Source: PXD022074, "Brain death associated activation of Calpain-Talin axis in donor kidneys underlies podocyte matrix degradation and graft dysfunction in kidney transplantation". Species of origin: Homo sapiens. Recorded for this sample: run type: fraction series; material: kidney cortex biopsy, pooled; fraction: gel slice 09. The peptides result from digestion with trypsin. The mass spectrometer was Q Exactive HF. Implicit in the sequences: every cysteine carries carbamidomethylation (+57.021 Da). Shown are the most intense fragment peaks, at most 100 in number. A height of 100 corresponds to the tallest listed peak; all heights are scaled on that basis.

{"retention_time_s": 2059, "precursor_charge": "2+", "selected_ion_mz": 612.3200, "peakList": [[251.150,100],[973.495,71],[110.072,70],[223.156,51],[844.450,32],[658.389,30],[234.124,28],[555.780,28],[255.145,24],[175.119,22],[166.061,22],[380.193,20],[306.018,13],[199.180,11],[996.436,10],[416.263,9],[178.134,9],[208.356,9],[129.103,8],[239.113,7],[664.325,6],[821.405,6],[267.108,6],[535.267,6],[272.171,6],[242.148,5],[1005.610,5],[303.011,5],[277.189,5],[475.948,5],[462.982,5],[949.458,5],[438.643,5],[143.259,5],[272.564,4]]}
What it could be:
- LHEADLELQR: 99%
Chemical formula: C52H86N16O18; Theoretical neutral mass: 1222.6306 Da; Bond coverage: 6 of 9; Protein match: Protein Hook homolog 2 (HOOK2, Q96ED9); Residues: 550-559; Stretches of unproven order: A4-D5, L6-E7, L8-Q9
Identified fragments:
m/z 251.150: b2
m/z 973.495: y8
m/z 110.072: immonium H
m/z 223.156: a2
m/z 844.450: y7
m/z 658.389: y5
m/z 555.780: y9++
m/z 175.119: y1
m/z 380.193: b3
m/z 416.263: y3
m/z 239.113: internal-HE-CO
m/z 267.108: internal-HE
m/z 242.148: internal-LQ